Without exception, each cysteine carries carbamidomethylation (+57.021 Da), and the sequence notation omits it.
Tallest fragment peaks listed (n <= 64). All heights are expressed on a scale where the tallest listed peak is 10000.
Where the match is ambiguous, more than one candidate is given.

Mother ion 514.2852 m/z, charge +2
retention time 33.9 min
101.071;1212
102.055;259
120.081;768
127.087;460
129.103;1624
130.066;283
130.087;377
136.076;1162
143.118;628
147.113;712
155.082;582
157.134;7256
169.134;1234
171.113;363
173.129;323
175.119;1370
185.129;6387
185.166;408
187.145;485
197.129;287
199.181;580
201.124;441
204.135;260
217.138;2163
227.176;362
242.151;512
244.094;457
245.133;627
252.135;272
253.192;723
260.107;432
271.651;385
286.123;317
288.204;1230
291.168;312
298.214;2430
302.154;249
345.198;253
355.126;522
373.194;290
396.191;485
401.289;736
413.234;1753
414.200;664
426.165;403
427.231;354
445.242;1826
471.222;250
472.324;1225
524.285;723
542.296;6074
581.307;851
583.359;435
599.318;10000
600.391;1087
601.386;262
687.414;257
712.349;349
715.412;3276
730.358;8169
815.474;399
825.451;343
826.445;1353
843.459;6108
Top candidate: ALIMGPPGSGK (confident, 98%)
Molecular formula: C45H78N12O13S
Bond coverage: 8 of 10
Measured neutral mass: 1026.556 Da
Residues the ladder does not order: A1-L2, P7-G8
What each peak is:
ion	m/z
internal-GP-CO	127.087
y1-H2O	129.103
y1-NH3	130.087
y1	147.113
internal-GP	155.082
a2	157.134
b2	185.129
internal-LI-CO	199.181
y2	204.135
internal-IM-CO	217.138
internal-LI	227.176
internal-IM	245.133
internal-GPP	252.135
y6++	271.651
internal-MGP	286.123
y3	291.168
b3	298.214
internal-IMG	302.154
internal-PPGSG	396.191
y5-H2O	427.231
y5	445.242
y6-H2O	524.285
y6	542.296
y7-H2O	581.307
y7	599.318
y8-H2O	712.349
y8	730.358

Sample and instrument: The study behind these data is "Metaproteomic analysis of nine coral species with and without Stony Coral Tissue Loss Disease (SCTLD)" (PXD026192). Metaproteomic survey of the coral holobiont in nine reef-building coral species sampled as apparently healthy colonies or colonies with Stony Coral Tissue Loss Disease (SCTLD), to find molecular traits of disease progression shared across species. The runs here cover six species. Conditions of this sample: organism: Pseudodiploria clivosa; material: coral nubbin (tissue with skeleton). The peptides come from proteins digested with trypsin. Mass spectrometer: Orbitrap Fusion Lumos.